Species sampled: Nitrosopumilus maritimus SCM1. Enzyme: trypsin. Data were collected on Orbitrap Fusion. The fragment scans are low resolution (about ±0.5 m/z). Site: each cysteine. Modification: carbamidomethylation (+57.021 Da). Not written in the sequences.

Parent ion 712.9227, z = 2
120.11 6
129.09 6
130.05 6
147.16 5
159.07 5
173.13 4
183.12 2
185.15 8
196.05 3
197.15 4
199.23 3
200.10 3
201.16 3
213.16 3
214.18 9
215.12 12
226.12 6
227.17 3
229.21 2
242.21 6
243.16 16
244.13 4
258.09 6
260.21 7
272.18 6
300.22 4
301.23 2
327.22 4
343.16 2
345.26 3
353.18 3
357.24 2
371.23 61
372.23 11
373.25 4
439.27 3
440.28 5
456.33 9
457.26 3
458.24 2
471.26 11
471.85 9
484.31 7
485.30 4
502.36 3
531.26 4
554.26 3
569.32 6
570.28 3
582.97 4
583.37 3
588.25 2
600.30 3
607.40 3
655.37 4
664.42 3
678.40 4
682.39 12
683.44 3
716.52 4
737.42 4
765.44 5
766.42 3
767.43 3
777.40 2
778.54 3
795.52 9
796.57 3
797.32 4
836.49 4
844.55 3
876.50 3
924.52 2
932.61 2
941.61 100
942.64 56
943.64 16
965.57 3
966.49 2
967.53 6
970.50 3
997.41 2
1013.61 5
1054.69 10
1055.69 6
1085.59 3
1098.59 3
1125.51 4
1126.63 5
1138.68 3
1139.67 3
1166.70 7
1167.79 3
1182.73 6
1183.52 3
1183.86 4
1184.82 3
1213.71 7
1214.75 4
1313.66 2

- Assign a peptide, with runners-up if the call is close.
  IEQIPQTLELIK (prob. 99%)

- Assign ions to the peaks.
  941.61: y8+
371.23: b3+
942.64: y8+ 13C
243.16: b2+
215.12: a2+
372.23: b3+ 13C
471.26: y8++
1054.69: y9+
456.33: a4+
260.21: y2+
1055.69: y9+ 13C
1182.73: y10+
129.09: y1-H2O+
242.21: y2-H2O+
147.16: y1+
716.52: y6+
353.18: b3-H2O+
844.55: y7+
502.36: y4+
343.16: a3+
924.52: y8-NH3+

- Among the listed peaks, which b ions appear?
  b2 and b3.

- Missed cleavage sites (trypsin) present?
  There are none.